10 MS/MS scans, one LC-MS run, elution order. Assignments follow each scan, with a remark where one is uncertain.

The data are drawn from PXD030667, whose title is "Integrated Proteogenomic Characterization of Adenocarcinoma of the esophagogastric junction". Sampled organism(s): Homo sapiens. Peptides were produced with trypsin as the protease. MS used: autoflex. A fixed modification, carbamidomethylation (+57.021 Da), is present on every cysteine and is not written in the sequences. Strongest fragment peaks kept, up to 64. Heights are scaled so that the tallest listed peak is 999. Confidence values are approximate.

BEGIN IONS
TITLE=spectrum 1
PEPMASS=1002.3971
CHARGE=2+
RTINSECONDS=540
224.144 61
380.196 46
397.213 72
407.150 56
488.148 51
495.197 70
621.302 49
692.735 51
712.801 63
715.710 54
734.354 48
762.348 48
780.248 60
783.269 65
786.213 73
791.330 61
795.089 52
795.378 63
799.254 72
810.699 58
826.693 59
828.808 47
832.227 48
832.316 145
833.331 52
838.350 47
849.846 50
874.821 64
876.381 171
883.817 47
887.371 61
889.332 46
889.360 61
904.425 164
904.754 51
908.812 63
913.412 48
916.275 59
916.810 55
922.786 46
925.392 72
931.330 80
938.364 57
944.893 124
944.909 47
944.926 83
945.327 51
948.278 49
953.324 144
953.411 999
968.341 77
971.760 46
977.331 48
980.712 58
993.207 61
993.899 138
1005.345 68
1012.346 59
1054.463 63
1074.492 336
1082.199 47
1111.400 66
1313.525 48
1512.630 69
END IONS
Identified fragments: 762.348 -> y10, 1074.492 -> y14, 495.197 -> b4, 889.360 -> y21-H3PO4 2+, 953.411 -> precursor-H3PO4 2+, 993.899 -> precursor-NH3 2+
Top hit: KQS[Phospho]AGPNS[Phospho]PTGGGGGGGSGGTR (confidence 60%)
Neutral mass: 2002.780 Da

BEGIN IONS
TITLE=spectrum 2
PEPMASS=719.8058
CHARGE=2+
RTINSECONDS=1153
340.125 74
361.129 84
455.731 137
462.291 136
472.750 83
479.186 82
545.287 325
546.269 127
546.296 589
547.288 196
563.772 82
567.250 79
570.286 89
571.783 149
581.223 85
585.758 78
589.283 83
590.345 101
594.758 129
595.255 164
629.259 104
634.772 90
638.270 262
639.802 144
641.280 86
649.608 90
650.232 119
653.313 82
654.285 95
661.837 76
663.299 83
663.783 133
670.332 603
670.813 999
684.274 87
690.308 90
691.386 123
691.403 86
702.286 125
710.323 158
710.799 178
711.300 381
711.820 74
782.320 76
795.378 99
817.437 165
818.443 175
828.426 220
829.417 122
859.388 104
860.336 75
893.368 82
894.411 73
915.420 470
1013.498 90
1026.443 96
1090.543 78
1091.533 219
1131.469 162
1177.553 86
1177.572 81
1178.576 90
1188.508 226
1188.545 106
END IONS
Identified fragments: 462.291 -> y4, 590.345 -> y5, 691.403 -> y6, 915.420 -> y8, 1188.508 -> y11, 594.758 -> y11 2+, 638.270 -> y12 2+, 581.223 -> b6, 817.437 -> y8-H3PO4, 1026.443 -> y9-H2O, 1090.543 -> y11-H3PO4, 585.758 -> y11-H2O 2+, 1177.572 -> y12-H3PO4, 589.283 -> y12-H3PO4 2+, 629.259 -> y12-H2O 2+, 650.232 -> b7-H3PO4, 670.813 -> precursor-H3PO4 2+, 710.799 -> precursor-H2O 2+, 711.300 -> precursor-NH3 2+, 595.255 -> y11 2+ 13C, 818.443 -> y8-H3PO4 13C, 1178.576 -> y12-H3PO4 13C
Top hit: YSGSEGS[Phospho]TQTLTK (confidence 90%); YSGSEGST[Phospho]QTLTK (confidence 10%)
Protein's organism: Homo sapiens; Neutral mass: 1437.597 Da; Residues the ladder does not order: G3-E5, T10-K13

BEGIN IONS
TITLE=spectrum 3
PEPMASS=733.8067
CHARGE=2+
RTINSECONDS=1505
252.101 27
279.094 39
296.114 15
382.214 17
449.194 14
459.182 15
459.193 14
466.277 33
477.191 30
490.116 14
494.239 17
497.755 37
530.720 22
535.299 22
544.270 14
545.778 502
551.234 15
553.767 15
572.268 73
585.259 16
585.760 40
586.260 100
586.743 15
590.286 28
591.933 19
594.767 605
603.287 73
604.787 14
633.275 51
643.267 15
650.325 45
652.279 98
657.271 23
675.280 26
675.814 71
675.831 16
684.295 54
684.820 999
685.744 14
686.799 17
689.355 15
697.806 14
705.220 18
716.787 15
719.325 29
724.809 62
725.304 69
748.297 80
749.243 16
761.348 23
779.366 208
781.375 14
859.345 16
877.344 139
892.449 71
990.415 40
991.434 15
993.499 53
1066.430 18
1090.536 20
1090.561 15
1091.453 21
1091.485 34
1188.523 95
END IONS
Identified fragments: 466.277 -> y3, 633.275 -> y4, 748.297 -> y5, 877.344 -> y6, 990.415 -> y7, 1091.485 -> y8, 1188.523 -> y9, 594.767 -> y9 2+, 652.279 -> y10 2+, 279.094 -> b2, 477.191 -> b4, 590.286 -> b5, 719.325 -> b6, 535.299 -> y4-H3PO4, 650.325 -> y5-H3PO4, 779.366 -> y6-H3PO4, 859.345 -> y6-H2O, 892.449 -> y7-H3PO4, 993.499 -> y8-H3PO4, 1090.561 -> y9-H3PO4, 545.778 -> y9-H3PO4 2+, 585.760 -> y9-H2O 2+, 586.260 -> y9-NH3 2+, 603.287 -> y10-H3PO4 2+, 643.267 -> y10-H2O 2+, 459.193 -> b4-H2O, 572.268 -> b5-H2O, 1066.430 -> b9-H3PO4, 684.820 -> precursor-H3PO4 2+, 724.809 -> precursor-H2O 2+, 725.304 -> precursor-NH3 2+
Top hit: YDPTIEDS[Phospho]YRK (confidence 99%)
Neutral mass: 1465.599 Da; Residues the ladder does not order: Y9-K11

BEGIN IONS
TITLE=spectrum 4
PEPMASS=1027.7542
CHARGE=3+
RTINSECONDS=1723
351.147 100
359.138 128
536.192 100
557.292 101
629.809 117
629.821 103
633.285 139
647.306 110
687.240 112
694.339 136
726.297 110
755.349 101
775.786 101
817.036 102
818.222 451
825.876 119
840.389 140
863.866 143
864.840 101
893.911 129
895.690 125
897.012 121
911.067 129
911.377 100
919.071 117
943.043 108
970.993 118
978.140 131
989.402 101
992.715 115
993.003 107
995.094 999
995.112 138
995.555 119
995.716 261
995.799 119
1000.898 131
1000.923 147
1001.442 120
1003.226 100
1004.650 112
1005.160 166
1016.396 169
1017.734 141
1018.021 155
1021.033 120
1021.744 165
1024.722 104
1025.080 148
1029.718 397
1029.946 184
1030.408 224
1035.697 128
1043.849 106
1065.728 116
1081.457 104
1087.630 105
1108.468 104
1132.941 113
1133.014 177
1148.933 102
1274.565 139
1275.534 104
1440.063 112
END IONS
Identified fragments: 633.285 -> y5, 629.821 -> y10 2+, 694.339 -> y11 2+, 840.389 -> y13 2+, 536.192 -> b4, 818.222 -> b6, 995.094 -> precursor-H3PO4 3+, 1021.744 -> precursor-H2O 3+
Top hit: YQEDS[Phospho]DPERSDYEEQQLQKEEEAR (confidence 60%); YQEDSDPERS[Phospho]DYEEQQLQKEEEAR (confidence 20%); Y[Phospho]QEDSDPERSDYEEQQLQKEEEAR (confidence 10%)
Protein's organism: Homo sapiens; Neutral mass: 3080.241 Da

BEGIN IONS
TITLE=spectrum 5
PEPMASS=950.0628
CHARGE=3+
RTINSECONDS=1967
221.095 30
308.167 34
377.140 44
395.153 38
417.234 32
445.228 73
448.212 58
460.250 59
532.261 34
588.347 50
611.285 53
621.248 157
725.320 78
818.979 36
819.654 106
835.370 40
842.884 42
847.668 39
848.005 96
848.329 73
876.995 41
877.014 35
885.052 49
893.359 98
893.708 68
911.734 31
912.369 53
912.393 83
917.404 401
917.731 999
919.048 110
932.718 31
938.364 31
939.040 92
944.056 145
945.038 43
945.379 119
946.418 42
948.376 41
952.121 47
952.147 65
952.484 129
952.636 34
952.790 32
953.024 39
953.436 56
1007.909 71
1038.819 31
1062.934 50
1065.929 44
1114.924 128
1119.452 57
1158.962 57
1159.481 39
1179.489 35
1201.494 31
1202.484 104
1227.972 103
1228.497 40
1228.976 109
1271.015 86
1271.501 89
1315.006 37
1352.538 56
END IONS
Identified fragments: 448.212 -> y3, 611.285 -> y4, 725.320 -> y5, 953.436 -> y7, 1158.962 -> y19 2+, 1202.484 -> y20 2+, 1271.015 -> y21 2+, 847.668 -> y21 3+, 893.359 -> y22 3+, 912.369 -> y23 3+, 308.167 -> b3, 445.228 -> b4, 532.261 -> b5, 835.370 -> b8, 948.376 -> b17 2+, 1119.452 -> b20 2+, 417.234 -> a4, 917.404 -> precursor-H3PO4 3+, 944.056 -> precursor-H2O 3+, 848.005 -> y21 3+ 13C, 917.731 -> precursor-H3PO4 3+ 13C
Top hit: IGHHSTSDDSSAY[Phospho]RSVDEVNYWDK (confidence 65%); IGHHSTSDDSSAYRS[Phospho]VDEVNYWDK (confidence 10%); IGHHSTSDDS[Phospho]SAYRSVDEVNYWDK (confidence 5%)
Neutral mass: 2847.167 Da

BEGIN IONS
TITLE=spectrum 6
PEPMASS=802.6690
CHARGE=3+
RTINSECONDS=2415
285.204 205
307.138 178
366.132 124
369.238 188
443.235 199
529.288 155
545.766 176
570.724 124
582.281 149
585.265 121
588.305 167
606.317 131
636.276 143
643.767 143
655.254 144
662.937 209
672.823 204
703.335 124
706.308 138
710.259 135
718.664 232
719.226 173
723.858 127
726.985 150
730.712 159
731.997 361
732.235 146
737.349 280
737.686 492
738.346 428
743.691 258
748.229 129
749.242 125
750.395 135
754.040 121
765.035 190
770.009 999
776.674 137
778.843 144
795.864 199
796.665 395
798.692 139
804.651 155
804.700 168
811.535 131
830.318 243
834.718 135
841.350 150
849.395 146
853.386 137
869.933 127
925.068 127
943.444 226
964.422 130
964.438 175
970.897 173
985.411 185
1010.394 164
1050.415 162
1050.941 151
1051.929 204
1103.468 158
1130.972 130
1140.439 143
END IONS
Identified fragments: 307.138 -> y2, 672.823 -> y11 2+, 737.349 -> y12 2+, 970.897 -> y16 2+, 285.204 -> b2, 748.229 -> b5, 655.254 -> b11-H3PO4 2+, 770.009 -> precursor-H3PO4 3+, 796.665 -> precursor-H2O 3+
Top hit: RKT[Phospho]S[Phospho]DANETEDHLESLICK (confidence 75%); RKTS[Phospho]DANET[Phospho]EDHLESLICK (confidence 5%)
Neutral mass: 2404.985 Da

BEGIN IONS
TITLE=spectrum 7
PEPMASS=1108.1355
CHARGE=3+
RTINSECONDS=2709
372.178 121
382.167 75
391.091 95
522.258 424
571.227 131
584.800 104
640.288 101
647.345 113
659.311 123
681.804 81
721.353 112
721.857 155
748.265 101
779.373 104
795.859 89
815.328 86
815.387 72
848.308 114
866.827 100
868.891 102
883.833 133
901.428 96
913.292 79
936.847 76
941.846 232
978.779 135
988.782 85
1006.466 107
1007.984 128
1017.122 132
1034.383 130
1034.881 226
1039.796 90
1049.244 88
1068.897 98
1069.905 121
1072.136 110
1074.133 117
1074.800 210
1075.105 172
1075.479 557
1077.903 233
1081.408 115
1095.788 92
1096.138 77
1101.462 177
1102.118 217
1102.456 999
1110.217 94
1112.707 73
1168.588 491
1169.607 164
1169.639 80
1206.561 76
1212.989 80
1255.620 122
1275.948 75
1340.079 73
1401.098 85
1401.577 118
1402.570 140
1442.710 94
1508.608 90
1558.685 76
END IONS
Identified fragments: 522.258 -> y4, 659.311 -> y5, 901.428 -> y7, 1168.588 -> y10, 584.800 -> y10 2+, 1255.620 -> y11, 721.353 -> y12 2+, 1006.466 -> y18 2+, 391.091 -> b3, 748.265 -> b13 2+, 848.308 -> b15 2+, 883.833 -> b16 2+, 1034.383 -> b18 2+, 1077.903 -> b19 2+, 1068.897 -> b19-H2O 2+, 1075.479 -> precursor-H3PO4 3+, 1102.118 -> precursor-H2O 3+, 1102.456 -> precursor-NH3 3+, 647.345 -> internal PGLELH, 721.857 -> y12 2+ 13C, 1034.881 -> b18 2+ 13C
Top hit: CDDS[Phospho]PRTPSNTPSAEADWSPGLELHPDYK (confidence 50%); CDDSPRTPSNT[Phospho]PSAEADWSPGLELHPDYK (confidence 15%); CDDSPRT[Phospho]PSNTPSAEADWSPGLELHPDYK (confidence 15%); CDDSPRTPS[Phospho]NTPSAEADWSPGLELHPDYK (confidence 10%)
Protein's organism: Homo sapiens; Neutral mass: 3321.385 Da

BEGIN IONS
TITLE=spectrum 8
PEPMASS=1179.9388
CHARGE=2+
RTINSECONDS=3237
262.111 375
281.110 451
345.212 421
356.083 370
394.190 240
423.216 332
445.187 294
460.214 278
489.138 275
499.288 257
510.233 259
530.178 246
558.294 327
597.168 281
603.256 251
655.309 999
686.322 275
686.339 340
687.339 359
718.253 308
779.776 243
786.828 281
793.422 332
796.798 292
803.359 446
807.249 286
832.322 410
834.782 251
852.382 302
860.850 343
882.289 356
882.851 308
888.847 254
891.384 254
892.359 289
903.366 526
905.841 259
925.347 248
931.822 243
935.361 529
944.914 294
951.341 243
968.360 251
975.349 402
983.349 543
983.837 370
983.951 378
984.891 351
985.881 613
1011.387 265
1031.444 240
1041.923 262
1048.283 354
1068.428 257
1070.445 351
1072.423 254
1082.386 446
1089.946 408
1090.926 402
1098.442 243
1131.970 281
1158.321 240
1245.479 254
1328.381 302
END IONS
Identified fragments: 281.110 -> y2, 394.190 -> y3, 655.309 -> y6, 686.339 -> b6, 1031.444 -> b9, 983.349 -> b17 2+, 832.322 -> b15-H3PO4 2+, 905.841 -> b16-H3PO4 2+
Top hit: VEAKEESEES[Phospho]DEDM[Oxidation]GFGLFD (confidence 85%)
Neutral mass: 2357.863 Da; Residues the ladder does not order: V1-E6, S7-E9, S10-M14, G15-G17, F19-D20

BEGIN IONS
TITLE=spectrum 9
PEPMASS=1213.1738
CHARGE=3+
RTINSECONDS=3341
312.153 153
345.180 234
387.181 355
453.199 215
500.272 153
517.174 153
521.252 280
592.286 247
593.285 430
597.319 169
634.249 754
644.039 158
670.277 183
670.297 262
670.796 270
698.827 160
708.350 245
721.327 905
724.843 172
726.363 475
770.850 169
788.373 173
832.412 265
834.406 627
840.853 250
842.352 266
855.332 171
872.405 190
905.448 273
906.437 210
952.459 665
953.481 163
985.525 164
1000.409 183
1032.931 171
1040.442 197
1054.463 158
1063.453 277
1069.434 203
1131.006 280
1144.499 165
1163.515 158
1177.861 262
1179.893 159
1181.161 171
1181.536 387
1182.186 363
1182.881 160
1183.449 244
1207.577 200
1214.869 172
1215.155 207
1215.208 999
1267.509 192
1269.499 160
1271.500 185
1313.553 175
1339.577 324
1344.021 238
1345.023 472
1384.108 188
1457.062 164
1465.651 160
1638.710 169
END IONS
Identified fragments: 521.252 -> y4, 592.286 -> y5, 721.327 -> y6, 834.406 -> y7, 905.448 -> y8, 1163.515 -> y10, 387.181 -> b4, 500.272 -> b5, 597.319 -> b6, 726.363 -> b7, 952.459 -> b9, 708.350 -> b7-H2O, 453.199 -> internal PEPE, 517.174 -> internal EEEE
Top hit: VTDALPEPEPPGAMAAS[Phospho]EDEEEEEEALEAMQSR (confidence 90%)
Protein's organism: Homo sapiens; Neutral mass: 3636.500 Da; Residues the ladder does not order: V1-A4, P8-E9, P10-E23, M30-R33

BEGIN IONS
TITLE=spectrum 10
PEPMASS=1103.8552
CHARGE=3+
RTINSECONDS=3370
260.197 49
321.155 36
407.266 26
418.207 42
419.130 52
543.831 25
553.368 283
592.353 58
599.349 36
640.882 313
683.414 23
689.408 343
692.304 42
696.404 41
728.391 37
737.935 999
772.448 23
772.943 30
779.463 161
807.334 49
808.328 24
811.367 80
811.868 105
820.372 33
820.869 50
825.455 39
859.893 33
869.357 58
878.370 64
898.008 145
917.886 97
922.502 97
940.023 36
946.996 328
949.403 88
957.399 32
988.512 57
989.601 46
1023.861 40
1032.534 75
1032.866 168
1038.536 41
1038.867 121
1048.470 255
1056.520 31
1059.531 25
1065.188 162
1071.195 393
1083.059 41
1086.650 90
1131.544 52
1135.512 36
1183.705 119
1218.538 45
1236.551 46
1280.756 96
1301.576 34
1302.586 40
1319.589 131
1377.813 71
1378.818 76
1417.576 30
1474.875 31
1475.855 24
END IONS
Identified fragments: 260.197 -> y2, 553.368 -> y5, 779.463 -> y7, 989.601 -> y9, 1086.650 -> y10, 543.831 -> y10 2+, 1183.705 -> y11, 592.353 -> y11 2+, 1280.756 -> y12, 640.882 -> y12 2+, 1377.813 -> y13, 689.408 -> y13 2+, 1474.875 -> y14, 737.935 -> y14 2+, 946.996 -> y18 2+, 1131.544 -> y21 2+, 692.304 -> b6, 807.334 -> b7, 878.370 -> b8, 949.403 -> b9, 1048.470 -> b10, 1135.512 -> b11, 1236.551 -> b12, 1417.576 -> b13, 772.448 -> y15-H3PO4 2+, 898.008 -> y18-H3PO4 2+, 988.512 -> y19-H3PO4 2+, 1218.538 -> b12-H2O, 1319.589 -> b13-H3PO4, 1071.195 -> precursor-H3PO4 3+, 407.266 -> internal PPVL, 419.130 -> internal PPGS[Phospho], 599.349 -> internal PPPPPL, 772.943 -> y15-H3PO4 2+ 13C, 1378.818 -> y13 13C
Top hit: YPLCSADAAVSTT[Phospho]PPGS[Phospho]PPPPPPLPEPPVLK (confidence 95%)
Protein's organism: Homo sapiens; Neutral mass: 3308.544 Da; Residues the ladder does not order: Y1-A6, P14-S17, P23-L24, P25-E26, P27-V29, L30-K31